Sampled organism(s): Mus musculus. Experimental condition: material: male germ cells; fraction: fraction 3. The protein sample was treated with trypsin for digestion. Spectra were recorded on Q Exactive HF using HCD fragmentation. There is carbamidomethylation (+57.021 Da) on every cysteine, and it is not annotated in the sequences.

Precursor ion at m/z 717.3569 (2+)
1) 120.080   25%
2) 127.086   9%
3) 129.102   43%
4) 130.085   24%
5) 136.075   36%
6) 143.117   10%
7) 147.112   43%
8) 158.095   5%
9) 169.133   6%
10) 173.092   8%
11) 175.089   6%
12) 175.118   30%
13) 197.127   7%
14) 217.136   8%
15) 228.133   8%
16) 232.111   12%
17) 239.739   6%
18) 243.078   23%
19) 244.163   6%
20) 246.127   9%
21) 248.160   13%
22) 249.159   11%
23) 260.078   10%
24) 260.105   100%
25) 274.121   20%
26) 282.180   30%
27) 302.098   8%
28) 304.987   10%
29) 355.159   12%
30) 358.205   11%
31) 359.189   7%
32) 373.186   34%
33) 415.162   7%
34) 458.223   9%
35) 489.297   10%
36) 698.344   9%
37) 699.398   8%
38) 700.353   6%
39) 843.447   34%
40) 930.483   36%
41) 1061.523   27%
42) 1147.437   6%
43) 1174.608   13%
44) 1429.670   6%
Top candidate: VCLMSPEQLQTK (very strong)
Chemical formula: C60H104N16O20S2
Monoisotopic mass: 1432.7054 Da
Protein's organism: Mus musculus
Neutral mass: 1432.699 Da
Residues whose order the peaks leave open: V1-C2, P6-Q8, L9-Q10
Fragment assignments:
ion	m/z
y1	147.112
y2	248.160
y4	489.297
y7	843.447
y8	930.483
y9	1061.523
y10	1174.608
b2	260.105
b3	373.186
y1-H2O	129.102
y1-NH3	130.085
y3-H2O	358.205
y3-NH3	359.189
a2	232.111
int CL-CO	246.127
int CL	274.121
int PEQ	355.159